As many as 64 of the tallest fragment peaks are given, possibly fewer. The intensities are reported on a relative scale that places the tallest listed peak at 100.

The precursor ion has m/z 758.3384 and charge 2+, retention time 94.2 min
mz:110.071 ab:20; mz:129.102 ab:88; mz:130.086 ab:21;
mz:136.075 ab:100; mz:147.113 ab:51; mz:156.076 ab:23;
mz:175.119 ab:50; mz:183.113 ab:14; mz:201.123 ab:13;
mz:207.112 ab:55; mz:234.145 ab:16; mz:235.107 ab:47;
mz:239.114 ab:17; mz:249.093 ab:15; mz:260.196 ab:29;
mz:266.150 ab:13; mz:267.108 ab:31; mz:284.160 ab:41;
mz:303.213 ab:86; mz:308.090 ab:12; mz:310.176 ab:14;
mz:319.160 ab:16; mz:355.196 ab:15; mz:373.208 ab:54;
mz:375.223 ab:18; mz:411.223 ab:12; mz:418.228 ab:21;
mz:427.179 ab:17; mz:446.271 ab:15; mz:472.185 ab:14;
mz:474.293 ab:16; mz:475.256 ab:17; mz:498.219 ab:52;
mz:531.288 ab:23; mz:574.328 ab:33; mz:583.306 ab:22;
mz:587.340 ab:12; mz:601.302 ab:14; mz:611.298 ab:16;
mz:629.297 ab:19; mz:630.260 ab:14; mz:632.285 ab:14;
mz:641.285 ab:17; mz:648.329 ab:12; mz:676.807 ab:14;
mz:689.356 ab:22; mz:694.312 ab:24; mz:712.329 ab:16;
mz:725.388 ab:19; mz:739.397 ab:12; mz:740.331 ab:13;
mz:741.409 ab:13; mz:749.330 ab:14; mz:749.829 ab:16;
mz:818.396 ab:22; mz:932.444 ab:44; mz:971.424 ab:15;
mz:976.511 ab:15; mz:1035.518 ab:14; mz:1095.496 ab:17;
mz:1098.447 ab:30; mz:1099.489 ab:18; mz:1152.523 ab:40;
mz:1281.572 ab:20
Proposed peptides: no confident match

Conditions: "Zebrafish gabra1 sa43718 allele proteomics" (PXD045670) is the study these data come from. Source organism: Danio rerio. TCA precipitation, PreOmics iST tryptic digestion, C18 nanoLC (180 min gradient), Q Exactive Plus DDA top10 positive mode, label-free spectral counts. The sample: material: whole brain homogenate. The protein sample was treated with trypsin for digestion.